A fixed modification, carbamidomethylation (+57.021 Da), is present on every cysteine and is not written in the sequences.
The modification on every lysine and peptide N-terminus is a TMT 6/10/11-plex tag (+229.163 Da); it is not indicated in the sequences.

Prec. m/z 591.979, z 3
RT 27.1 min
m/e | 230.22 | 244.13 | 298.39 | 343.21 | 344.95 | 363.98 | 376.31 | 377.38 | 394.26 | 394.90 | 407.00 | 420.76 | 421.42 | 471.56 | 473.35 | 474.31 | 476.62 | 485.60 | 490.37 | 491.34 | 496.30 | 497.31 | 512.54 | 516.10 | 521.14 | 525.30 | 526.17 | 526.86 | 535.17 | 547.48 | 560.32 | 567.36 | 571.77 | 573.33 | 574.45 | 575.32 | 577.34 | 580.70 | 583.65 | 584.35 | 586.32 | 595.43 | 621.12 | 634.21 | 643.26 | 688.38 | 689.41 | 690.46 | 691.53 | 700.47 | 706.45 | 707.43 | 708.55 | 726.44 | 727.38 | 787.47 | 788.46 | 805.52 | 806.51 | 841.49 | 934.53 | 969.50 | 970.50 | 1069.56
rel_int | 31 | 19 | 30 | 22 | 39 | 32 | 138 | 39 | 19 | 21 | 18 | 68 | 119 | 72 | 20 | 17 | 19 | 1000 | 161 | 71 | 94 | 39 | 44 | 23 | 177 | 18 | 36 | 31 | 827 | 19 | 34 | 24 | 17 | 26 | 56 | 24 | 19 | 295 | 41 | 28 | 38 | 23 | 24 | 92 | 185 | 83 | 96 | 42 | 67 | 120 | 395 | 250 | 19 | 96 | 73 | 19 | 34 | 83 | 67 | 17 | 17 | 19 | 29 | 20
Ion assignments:
298.39 → b3 2+
376.31 → y1
377.38 → y1 isotope
420.76 → b5 2+
473.35 → y2-NH3
485.60 → b6 2+
490.37 → y2
491.34 → y2 isotope
496.30 → b2
497.31 → b2 isotope
535.17 → b7 2+
567.36 → a3
573.33 → y3-H2O
574.45 → y3-NH3
575.32 → y3-NH3 isotope
595.43 → b3
634.21 → b9-H2O 2+ or b9-NH3 2+
643.26 → b9 2+
688.38 → y4-H2O
689.41 → y4-NH3
690.46 → y4-NH3 isotope
706.45 → y4
726.44 → b4
788.46 → y5-NH3
805.52 → y5
934.53 → y6
969.50 → b6
Assignment: EHVMNEVDTNK (secure, 99%)
Modified residues: only the fixed ones | Backbone bonds with an ion: 8 of 10 | Protein match: Nucleobindin-2 (NUCB2, P80303) | Protein positions: 299-309 | Precursor neutral mass: 1772.915 Da

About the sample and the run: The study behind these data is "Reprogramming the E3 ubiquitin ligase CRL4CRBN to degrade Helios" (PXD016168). The biological source of the sample is Homo sapiens. Conditions of this sample: run type: fraction series; strain: Jurkat; material: cells; health: T-cell acute lymphoblastic leukemia cell line; time: 4 hours; tmt channels: vehicle (DMSO) x3, ALV1 1 µM, ALV2 1 µM; fraction: 10. Proteolytic enzyme: trypsin. Measured on Orbitrap Fusion Lumos (CID). Fragment tolerance: 0.5 m/z.